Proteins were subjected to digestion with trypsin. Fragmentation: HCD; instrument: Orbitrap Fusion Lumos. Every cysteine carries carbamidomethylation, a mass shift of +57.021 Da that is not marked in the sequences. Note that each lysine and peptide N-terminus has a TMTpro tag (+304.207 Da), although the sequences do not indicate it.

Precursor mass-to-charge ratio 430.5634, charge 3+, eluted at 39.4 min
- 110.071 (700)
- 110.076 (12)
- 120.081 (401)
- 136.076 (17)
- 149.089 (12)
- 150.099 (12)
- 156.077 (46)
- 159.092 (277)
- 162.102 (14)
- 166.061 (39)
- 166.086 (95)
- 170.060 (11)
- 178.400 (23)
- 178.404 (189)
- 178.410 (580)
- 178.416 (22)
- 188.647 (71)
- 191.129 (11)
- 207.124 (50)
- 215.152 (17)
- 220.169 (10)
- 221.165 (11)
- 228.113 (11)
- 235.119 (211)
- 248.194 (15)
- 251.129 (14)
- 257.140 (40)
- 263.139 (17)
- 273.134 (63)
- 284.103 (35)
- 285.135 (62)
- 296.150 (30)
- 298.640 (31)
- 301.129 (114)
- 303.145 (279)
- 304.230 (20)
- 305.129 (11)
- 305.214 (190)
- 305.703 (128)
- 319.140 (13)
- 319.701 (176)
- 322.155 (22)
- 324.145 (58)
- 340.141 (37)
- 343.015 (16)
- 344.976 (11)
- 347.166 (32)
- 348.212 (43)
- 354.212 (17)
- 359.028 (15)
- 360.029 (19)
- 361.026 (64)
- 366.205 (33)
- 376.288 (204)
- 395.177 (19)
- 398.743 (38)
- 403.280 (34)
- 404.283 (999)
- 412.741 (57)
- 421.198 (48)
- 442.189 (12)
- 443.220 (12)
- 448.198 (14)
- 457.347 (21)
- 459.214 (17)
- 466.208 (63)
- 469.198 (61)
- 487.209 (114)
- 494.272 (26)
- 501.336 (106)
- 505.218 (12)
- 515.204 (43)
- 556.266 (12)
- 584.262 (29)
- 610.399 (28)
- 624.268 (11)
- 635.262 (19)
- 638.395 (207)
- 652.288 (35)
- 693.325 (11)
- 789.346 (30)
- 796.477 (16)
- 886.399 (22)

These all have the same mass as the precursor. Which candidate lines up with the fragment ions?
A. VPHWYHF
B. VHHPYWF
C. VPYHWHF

A, which is VPHWYHF.

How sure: 99%
Ions assigned: 404.283 b1, 110.071 immonium H, 120.081 immonium F, 303.145 y2, 159.092 immonium W, 235.119 int(PH), 638.395 b3, 376.288 a1, 305.214 whole tag, 319.701 b3++, 487.209 int(HWY), 301.129 int(YH), 501.336 b2, 166.086 y1, 466.208 y3, 273.134 int(YH-CO), 285.135 y2-H2O, 324.145 int(HW), 412.741 b4++, 207.124 int(PH-CO), 421.198 int(PHW), 652.288 y4, 789.346 y5, 296.150 int(HW-CO), 584.262 int(PHWY), 610.399 a3, 494.272 b5++, 886.399 y6, 395.177 y5++, 136.076 immonium Y, 448.198 y3-H2O, 624.268 int(HWYH)